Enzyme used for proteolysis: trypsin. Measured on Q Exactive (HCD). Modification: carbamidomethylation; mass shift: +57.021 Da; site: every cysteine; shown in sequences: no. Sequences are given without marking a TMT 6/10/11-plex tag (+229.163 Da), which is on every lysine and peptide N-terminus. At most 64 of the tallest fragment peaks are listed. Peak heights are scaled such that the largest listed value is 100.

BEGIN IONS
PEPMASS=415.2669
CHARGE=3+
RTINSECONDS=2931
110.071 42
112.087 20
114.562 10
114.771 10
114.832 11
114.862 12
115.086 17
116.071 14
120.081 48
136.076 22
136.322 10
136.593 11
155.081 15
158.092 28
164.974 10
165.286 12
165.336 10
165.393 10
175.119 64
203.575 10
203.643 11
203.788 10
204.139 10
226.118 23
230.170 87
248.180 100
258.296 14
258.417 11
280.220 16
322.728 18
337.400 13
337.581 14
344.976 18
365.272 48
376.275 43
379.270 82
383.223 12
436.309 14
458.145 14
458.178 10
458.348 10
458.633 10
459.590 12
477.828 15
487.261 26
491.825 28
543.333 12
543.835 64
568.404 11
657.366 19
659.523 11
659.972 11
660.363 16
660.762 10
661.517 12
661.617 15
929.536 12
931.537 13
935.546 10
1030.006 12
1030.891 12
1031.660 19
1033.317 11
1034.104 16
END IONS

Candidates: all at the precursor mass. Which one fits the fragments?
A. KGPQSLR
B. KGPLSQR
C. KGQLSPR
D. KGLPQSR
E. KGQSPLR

(D)

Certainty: fairly high
Identified fragments: 230.170 [whole tag], 379.270 [b3 2+], 175.119 [y1], 491.825 [b5 2+], 158.092 [y1-NH3], 487.261 [y4], 112.087 [R-NH3 immonium], 657.366 [y6], 322.728 [b2 2+]